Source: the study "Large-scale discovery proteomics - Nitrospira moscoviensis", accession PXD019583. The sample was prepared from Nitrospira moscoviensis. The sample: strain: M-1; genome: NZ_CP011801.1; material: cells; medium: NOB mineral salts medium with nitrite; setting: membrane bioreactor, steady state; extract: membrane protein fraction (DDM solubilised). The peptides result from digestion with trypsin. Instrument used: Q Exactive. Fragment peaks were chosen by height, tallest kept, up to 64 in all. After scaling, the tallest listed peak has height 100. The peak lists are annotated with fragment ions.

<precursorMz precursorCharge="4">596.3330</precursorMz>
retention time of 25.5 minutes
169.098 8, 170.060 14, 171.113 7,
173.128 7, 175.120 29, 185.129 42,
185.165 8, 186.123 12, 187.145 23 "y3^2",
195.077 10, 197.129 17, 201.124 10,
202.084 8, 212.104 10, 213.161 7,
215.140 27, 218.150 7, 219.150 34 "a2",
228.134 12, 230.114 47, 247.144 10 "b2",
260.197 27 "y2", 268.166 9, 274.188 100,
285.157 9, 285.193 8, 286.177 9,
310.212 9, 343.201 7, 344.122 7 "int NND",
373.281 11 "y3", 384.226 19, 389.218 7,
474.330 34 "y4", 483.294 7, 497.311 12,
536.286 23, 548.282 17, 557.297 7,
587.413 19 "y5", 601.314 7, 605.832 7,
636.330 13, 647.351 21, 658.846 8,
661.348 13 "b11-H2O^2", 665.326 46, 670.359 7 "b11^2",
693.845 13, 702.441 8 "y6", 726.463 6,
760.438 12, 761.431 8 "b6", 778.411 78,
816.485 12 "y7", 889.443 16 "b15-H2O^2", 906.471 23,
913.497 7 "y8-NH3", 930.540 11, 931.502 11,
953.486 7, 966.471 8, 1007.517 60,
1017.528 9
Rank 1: VFKNSK[Carbamidomethyl]YNSLTINNDITLLK - long shot, 30%; or VFK[Carbamidomethyl]NSKYNSLTINNDITLLK - long shot, 25%; or [Carbamidomethyl]-VFKNSKYNSLTINNDITLLK - long shot, 20%
The peaks do not settle the modification site.